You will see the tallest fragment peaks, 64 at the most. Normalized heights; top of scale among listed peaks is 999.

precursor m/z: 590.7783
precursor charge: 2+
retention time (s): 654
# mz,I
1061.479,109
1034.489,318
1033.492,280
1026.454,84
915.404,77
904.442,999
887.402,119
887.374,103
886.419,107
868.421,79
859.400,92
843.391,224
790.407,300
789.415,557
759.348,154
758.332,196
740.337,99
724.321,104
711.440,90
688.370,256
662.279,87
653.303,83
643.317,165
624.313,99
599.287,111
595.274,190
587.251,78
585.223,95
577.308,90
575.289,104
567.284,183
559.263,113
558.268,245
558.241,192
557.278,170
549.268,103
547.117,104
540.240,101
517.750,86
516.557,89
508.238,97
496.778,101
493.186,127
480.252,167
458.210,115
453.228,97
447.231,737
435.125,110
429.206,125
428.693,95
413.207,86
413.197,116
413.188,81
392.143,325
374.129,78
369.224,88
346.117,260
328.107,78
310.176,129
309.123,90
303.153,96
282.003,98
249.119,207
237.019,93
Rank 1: FEDTLQHYK, very high
Formula: C54H77N13O17
Calculated monoisotopic mass: 1179.5560 Da
Precursor error: -11.8 ppm
Explained intensity: 48%
Cleavages seen: 7 of 8
Peak identities:
310.176: y2
447.231: y3
575.289: y4
688.370: y5
789.415: y6
904.442: y7
1033.492: y8
392.143: b3
493.186: b4
557.278: y4-H2O
558.268: y4-NH3
886.419: y7-H2O
887.402: y7-NH3
508.238: y8-H2O^2
374.129: b3-H2O
249.119: a2
480.252: internal TLQH
1034.489: y8 isotope

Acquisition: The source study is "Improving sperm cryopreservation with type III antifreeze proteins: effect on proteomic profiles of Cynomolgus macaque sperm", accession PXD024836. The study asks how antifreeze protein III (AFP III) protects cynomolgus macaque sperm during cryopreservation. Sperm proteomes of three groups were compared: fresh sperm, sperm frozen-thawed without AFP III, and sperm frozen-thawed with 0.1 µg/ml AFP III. The sample: organism: Macaca fascicularis; material: sperm. Digestion of the proteins employed trypsin. Acquired on timsTOF Pro.